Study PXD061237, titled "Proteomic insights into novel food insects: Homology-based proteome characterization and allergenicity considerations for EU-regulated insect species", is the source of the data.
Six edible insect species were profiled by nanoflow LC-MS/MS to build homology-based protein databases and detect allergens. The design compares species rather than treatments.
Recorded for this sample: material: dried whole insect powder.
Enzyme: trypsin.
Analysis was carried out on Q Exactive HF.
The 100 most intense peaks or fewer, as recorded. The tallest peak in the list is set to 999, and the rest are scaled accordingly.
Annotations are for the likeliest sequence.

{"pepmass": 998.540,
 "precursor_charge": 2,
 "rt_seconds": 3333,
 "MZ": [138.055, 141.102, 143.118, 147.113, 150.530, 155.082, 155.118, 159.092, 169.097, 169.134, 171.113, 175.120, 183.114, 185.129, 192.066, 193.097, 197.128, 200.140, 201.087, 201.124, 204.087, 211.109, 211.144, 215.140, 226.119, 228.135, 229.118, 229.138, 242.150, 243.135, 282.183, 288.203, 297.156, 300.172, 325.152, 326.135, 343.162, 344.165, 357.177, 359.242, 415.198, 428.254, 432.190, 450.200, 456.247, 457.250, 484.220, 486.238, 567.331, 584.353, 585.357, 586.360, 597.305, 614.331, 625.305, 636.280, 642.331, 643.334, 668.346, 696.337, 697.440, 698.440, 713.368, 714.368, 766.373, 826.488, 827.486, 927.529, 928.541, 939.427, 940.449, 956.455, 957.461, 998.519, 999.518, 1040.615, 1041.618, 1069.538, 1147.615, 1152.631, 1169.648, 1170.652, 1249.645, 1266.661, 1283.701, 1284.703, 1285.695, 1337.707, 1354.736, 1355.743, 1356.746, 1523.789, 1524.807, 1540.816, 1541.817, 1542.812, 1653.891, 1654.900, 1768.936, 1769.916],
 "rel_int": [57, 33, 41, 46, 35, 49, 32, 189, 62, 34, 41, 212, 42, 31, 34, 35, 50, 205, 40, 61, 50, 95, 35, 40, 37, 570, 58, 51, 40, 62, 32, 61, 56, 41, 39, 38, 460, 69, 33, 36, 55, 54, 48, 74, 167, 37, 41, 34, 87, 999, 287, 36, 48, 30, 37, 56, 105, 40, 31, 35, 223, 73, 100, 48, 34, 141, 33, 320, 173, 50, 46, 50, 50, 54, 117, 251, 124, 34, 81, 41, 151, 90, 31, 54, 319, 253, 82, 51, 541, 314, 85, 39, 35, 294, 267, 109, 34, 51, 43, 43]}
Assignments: 584.353 [y5] | 228.135 [b2] | 1354.736 [y12] | 343.162 [b3] | 927.529 [y8] | 1283.701 [y11] | 1355.743 [y12 isotope] | 1540.816 [y13] | 585.357 [y5 isotope] | 1541.817 [y13 isotope] | 1284.703 [y11 isotope] | 1040.615 [y9] | 697.440 [y6] | 175.120 [y1] | 200.140 [a2] | 159.092 [immonium W] | 456.247 [b4] | 1169.648 [y10] | 826.488 [y7] | 1041.618 [y9 isotope] | 1542.812 [y13 2nd isotope] | 642.331 [b5] | 713.368 [b6] | 211.109 [b2-17] | 1170.652 [y10 isotope] | 567.331 [y5-17] | 1356.746 [y12 2nd isotope] | 698.440 [y6 isotope] | 344.165 [b3 isotope] | 243.135 [int EL] | 201.124 [int LD-28] | 288.203 [y2] | 229.118 [int LD] | 297.156 [int PQA] | 415.198 [int DLW] | 1266.661 [y11-17] | 428.254 [a4] | 1337.707 [y12-17] | 1654.900 [y14 isotope] | 229.138 [b2 isotope] | 956.455 [b8] | 957.461 [b8 isotope] | 197.128 [int LT-18] | 939.427 [b8-17] | 714.368 [b6 isotope] | 1768.936 [y15] | 300.172 [int LW] | 1152.631 [y10-17] | 215.140 [int LT] | 643.334 [b5 isotope] | 325.152 [b3-18] | 1523.789 [y13-17] | 326.135 [b3-17] | 457.250 [b4 isotope] | 226.119 [int PQ] | 625.305 [b5-17] | 359.242 [y3] | 586.360 [y5 2nd isotope] | 211.144 [int IP] | 696.337 [b6-17] | 1653.891 [y14] | 1069.538 [b9] | 486.238 [int DLWA] | 357.177 [int NEL] | 827.486 [y7 isotope] | 185.129 [int AI] | 614.331 [a5]
Leading candidate: NLDLWANELTEIPQAIR - 99%
Elemental formula: C89H142N24O28
Monoisotopic mass: 1995.0425 Da
Share of listed intensity explained: 84%
Backbone bonds with an ion: 14 of 16
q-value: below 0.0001
Protein match: Variable lymphocyte receptor (VLR3, A0A0B5GZN2)
Location: 128-144
Observed mass: 1995.065 Da
Residues whose order the peaks leave open: N1-L2, P13-Q14